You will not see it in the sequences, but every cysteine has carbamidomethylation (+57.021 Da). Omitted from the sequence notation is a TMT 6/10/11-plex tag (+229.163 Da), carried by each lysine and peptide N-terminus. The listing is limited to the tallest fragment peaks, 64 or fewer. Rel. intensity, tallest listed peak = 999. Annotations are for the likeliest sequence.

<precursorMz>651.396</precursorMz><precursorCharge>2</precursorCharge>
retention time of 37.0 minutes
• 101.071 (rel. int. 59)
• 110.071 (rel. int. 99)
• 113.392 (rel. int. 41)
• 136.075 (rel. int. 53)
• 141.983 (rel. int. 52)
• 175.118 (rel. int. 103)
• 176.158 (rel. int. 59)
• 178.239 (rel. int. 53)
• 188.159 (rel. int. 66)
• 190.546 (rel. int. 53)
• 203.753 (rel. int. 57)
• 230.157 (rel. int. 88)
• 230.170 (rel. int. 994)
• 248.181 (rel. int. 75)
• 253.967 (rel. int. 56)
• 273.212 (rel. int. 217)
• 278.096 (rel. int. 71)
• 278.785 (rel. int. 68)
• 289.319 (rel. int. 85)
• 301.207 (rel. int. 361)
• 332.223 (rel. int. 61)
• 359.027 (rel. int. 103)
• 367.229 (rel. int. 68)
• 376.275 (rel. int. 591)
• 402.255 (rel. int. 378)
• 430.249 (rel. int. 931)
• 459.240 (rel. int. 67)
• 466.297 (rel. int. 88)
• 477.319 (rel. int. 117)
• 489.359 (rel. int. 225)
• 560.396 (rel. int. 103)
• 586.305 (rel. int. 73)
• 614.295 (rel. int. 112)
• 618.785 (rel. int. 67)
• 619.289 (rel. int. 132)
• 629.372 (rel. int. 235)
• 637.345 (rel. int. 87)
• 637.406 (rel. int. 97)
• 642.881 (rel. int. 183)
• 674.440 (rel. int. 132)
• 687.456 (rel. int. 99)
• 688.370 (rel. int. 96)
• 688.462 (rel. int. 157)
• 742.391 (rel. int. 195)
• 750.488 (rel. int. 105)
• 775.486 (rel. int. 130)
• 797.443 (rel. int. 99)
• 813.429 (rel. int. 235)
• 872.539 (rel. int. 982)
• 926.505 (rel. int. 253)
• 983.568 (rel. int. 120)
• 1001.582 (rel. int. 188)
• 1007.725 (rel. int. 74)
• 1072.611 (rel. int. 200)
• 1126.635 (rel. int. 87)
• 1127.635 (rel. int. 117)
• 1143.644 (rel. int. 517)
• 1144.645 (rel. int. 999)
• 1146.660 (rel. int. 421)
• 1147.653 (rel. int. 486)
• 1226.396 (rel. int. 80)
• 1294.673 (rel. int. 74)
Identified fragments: 230.17 whole tag, 273.21 a1+, 301.21 b1+, 376.28 y1+, 402.26 a2+, 430.25 b2+, 489.36 y2+, 560.40 y3+, 642.88 p-NH3++, 674.44 y4+, 742.39 b5+, 775.49 y5+, 813.43 b6+, 872.54 y6+, 926.51 b7+, 983.57 y7-H2O+, 1001.58 y7+
Putative peptide: AEPTNALK
How sure: 99%
PTMs: only the fixed ones
Molecular formula: C52[13C]8H102N12[15N]2O17
Theoretical neutral mass: 1300.7756 Da
Measured neutral mass: 1300.777 Da

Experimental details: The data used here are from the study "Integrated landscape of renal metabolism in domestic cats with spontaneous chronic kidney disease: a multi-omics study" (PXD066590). Sample from Felis catus. Sample conditions: material: kidney cortex. Proteins were cut into peptides with trypsin. Mass spectrometer used: Orbitrap Fusion Lumos.